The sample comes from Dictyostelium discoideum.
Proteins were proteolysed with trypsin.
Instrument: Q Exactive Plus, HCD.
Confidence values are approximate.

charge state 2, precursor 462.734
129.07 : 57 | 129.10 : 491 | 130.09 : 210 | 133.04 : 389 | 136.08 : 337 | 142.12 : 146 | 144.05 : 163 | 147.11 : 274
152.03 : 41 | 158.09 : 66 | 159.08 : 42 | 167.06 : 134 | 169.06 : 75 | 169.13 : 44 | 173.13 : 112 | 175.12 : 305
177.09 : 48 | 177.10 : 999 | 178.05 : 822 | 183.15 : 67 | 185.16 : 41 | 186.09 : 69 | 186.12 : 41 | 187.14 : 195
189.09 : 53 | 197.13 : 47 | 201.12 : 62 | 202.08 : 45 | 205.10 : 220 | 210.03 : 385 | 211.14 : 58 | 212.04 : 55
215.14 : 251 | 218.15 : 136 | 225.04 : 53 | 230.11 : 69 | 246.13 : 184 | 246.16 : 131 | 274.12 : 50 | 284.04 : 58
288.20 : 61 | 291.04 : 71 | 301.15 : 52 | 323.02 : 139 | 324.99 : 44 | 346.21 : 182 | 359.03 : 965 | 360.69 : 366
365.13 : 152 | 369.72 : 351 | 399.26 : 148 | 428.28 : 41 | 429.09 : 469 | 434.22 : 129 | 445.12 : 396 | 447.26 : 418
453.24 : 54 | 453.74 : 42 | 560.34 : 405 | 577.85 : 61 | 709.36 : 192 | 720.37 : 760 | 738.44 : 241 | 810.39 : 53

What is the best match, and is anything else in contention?
* GFC(cam)LTGAAK (confidence 99%)

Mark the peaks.
y1: 147.11
y2: 218.15
y4: 346.21
y5: 447.26
y6: 560.34
y7: 720.37
y7^2+: 360.69
y8^2+: 434.22
b2: 205.10
b3: 365.13
y1-H2O: 129.10
y1-NH3: 130.09
y2-NH3: 201.12
a2: 177.10
int TGA: 230.11
int TGAA: 301.15
immonium C(cam): 133.04

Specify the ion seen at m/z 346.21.
m/z 346.21 is assigned as y4, that is, the last 4 residues (GAAK), charge 1+.

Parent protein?
proline--tRNA ligase (proS, Q54Q07), residues 500 to 508.